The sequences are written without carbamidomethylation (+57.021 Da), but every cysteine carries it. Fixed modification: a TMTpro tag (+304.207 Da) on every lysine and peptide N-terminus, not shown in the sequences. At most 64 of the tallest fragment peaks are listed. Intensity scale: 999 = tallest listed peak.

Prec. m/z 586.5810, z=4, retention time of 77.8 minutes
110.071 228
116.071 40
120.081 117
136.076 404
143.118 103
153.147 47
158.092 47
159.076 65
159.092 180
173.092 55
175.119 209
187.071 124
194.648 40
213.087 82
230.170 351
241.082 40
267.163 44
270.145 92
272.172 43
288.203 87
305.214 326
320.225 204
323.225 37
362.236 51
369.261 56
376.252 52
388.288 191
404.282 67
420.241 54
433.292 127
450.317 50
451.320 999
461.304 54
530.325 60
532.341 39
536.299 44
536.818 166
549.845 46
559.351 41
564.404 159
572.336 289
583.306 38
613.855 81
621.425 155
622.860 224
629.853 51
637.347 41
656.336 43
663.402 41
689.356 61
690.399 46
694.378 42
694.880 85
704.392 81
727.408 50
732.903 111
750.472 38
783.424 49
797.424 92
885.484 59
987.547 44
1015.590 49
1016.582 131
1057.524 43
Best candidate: KQYDTYGEEGLK
Confidence in the match: 0.99
Molecular formula: C87[13C]21H170N18[15N]6O32; Bonds covered: 10 of 11; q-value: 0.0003; From protein: DnaJ homolog subfamily B member 11 (DNAJB11, Q9UBS4); Position in protein: 84-95; Taxon: Homo sapiens; Neutral mass: 2342.295 Da; Order taken from the database: Y3-D4
Identified fragments: 451.320 [y1] | 136.076 [immonium Y] | 305.214 [intact tag] | 572.336 [b4++] | 622.860 [b5++] | 564.404 [y2] | 621.425 [y3] | 433.292 [b2++] | 732.903 [b7++] | 797.424 [b8++] | 613.855 [b5-H2O++] | 704.392 [b6++] | 369.261 [b1++] | 750.472 [y4]

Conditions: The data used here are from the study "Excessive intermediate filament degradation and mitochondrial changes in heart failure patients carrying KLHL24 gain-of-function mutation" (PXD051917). Source organism: Homo sapiens. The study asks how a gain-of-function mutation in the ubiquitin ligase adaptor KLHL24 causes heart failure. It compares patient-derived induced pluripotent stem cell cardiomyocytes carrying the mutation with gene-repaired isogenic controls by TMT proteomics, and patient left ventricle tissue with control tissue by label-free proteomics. Protease for the digest: trypsin. Spectra were recorded on Orbitrap Exploris 480 using HCD fragmentation.